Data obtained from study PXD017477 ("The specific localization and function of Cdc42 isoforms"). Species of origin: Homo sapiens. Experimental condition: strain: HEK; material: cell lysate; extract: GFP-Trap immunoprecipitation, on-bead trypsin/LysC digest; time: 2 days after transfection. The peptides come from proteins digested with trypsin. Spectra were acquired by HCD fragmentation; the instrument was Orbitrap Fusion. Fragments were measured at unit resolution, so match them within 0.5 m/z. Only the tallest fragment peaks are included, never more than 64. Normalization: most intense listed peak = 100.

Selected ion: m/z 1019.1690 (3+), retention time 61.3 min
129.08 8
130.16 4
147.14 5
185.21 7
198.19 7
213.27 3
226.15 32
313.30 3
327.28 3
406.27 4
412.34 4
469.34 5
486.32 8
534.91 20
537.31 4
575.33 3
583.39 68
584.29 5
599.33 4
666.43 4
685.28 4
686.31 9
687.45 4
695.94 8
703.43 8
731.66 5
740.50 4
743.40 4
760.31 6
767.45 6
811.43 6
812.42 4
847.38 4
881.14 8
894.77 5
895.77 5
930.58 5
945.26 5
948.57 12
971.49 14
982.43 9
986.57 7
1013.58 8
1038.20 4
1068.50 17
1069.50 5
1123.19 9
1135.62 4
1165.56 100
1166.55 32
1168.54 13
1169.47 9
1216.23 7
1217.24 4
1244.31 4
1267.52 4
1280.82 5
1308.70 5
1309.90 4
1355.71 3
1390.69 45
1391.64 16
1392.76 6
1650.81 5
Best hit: VLGGLGKDAPSLEEVEGHVADGSATEMGTTK (confidence 99%)
Molecular formula: C128H211N35O49S
Explained intensity: 23%
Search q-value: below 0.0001
From protein: Condensin complex subunit 2 (NCAPH, Q15003)
Residues: 179-209
Measured neutral mass: 3054.485 Da
Stretches of unproven order: V1-L2, G6-K7, P10-E16, G17-H18, A20-D21, G22-A24, G28-T30
Matched peaks: 147.14 y(1) +K | 406.27 y(4) +GTT | 537.31 y(5) +M | 666.43 y(6) +E | 767.45 y(7) +T | 982.43 y(10) +GSA | 1168.54 y(12) +AD | 1267.52 y(13) +V | 731.66 y(15)(2+) +GH | 1123.19 y(22)(2+) | 1216.23 y(24)(2+) +DA | 1308.70 y(26)(2+) +GK | 948.57 y(29)(3+) +GGL | 213.27 b(2) +VL | 327.28 b(4) +GG | 313.30 b(7)(2+) +LGK | 740.50 b(8) +D | 811.43 b(9) +A | 129.08 y(1)-H2O | 185.21 a(2) | 469.34 a(6) | 971.49 b(20)-NH3(2+) or b(20)-H2O(2+) | 812.42 b(9) isotope | 1169.47 y(12) isotope